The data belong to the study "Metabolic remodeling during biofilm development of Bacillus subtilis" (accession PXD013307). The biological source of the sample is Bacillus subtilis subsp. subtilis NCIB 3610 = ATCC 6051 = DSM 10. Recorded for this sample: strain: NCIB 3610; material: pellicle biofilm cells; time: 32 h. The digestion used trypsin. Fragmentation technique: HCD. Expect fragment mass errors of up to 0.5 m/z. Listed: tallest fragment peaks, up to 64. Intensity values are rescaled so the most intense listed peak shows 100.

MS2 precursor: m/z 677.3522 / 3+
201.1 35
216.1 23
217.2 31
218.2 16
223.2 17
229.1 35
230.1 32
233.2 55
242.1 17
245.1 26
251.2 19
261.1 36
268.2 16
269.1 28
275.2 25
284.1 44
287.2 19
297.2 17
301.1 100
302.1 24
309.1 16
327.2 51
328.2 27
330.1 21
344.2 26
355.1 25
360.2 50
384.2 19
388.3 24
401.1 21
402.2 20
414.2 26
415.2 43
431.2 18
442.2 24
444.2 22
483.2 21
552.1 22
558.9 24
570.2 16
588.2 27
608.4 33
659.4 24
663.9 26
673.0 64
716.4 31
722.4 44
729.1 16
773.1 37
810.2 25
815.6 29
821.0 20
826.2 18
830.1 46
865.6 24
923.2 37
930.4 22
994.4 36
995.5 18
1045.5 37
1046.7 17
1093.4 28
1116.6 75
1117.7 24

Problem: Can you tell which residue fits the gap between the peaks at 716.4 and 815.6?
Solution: The step is 99.2; valine (V) has residue mass 99.1 and matches it.

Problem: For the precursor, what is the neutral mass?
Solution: 2029.035 Da, found by subtracting 1.00728 from the m/z and multiplying the difference by 3.

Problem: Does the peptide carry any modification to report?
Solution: No.

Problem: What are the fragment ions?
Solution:
| m/z | ion |
|---|---|
| 275.2 | y2 |
| 284.1 | b3-17 |
| 301.1 | b3 |
| 355.1 | b4-17 |
| 388.3 | y3 |
| 558.9 | y10^2 |
| 570.2 | b6-17 |
| 588.2 | y5 |
| 608.4 | b12^2 or y11^2 |
| 663.9 | y12-18^2 |
| 673.0 | y12^2 |
| 716.4 | y6 |
| 722.4 | y13^2 |
| 773.1 | y14^2 |
| 815.6 | y7 |
| 830.1 | y15^2 |
| 865.6 | y16^2 |
| 923.2 | y17^2 |
| 930.4 | y8 |
| 1045.5 | y9 |
| 1046.7 | y9 iso1 |
| 1116.6 | y10 |
| 1117.7 | y10 iso1 |

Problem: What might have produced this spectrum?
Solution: {"ANDANTVEVADDVKAELKK": "99%"}

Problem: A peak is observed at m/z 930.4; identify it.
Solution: Ion: y8. m/z: 930.4. Corresponds to the last 8 residues (DVKAELKK), charge 1+.

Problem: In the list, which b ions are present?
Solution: b3.

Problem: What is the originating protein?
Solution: Swarming motility protein SwrC (swrC, O31501), residues 321 to 339.

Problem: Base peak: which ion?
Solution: m/z 301.1 is b3: the first 3 residues (AND), charge 1+.